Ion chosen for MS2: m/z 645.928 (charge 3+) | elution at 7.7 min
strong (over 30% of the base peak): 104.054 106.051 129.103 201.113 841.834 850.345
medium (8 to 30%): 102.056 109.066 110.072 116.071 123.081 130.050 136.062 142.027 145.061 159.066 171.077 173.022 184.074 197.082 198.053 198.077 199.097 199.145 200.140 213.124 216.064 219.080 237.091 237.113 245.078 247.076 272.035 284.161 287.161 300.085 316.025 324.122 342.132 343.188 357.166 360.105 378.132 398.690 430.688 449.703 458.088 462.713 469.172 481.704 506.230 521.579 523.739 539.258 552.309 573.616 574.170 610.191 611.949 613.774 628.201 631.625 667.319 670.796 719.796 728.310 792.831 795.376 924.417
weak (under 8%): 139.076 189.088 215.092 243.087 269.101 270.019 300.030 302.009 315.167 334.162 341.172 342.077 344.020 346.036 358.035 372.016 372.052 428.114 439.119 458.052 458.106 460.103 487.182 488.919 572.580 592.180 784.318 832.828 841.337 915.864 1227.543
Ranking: {"AKDSHQQESTNNDEDMS": "99%"}
Modified residues: none; Backbone bonds with an ion: 13 of 16; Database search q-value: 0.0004; Taxon: Mus musculus; Stretches of unproven order: A1-K2, S4-H5, T10-N11
Peak identities:
  102.056 imm E
  104.054 imm M
  106.051 y(1)
  110.072 imm H
  200.140 b(2)
  219.080 y(2)-H2O
  237.091 y(2)
  315.167 b(3)
  334.162 b(6)²⁺
  360.105 int(DED)
  462.713 b(8)²⁺
  506.230 b(9)²⁺
  539.258 b(5)
  613.774 b(11)²⁺
  667.319 b(6)
  670.796 b(12)²⁺
  719.796 b(13)-NH3²⁺
  728.310 b(13)²⁺
  784.318 b(14)-NH3²⁺
  792.831 b(14)²⁺
  795.376 b(7)
  841.337 b(15)-H2O²⁺
  841.834 b(15)-NH3²⁺
  850.345 b(15)²⁺
  915.864 b(16)²⁺
  924.417 b(8)

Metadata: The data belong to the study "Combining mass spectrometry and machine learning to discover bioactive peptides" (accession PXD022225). Biological source: Mus musculus. Sample details: material: brain; strain: C57BL/KS; genotype: Lepr db/+; health: lean control; time: age 15 weeks. Protease digestion: not performed. These are HCD spectra.